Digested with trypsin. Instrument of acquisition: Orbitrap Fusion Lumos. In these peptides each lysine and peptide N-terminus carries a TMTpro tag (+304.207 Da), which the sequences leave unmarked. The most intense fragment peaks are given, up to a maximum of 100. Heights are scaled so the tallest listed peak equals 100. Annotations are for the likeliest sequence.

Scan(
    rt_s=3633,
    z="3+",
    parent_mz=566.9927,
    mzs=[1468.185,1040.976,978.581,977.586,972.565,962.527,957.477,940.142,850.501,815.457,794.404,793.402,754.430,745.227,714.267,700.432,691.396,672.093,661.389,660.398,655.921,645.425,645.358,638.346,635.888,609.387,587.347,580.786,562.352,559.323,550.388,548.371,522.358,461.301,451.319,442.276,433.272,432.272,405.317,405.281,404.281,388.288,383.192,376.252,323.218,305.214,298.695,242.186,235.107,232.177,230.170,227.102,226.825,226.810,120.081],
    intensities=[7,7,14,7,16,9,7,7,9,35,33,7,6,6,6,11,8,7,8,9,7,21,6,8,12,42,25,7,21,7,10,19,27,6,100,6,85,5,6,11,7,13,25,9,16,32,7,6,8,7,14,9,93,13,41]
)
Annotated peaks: 451.319 y1 +K; 522.358 y2 +A; 609.387 y3 +S; 433.272 b1 +Q; 587.347 b3 +PG; 700.432 b4 +L; 815.457 b5 +D; 962.527 b6 +F; 405.281 a1; 383.192 int PGLD; 120.081 F immonium; 305.214 tag ion
Assignment: QPGLDFQSAK
Posterior probability: 99%
PTMs: only the fixed ones | Monoisotopic mass: 1697.9598 Da | Intensity explained: 47% | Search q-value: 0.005 | Neutral mass: 1697.956 Da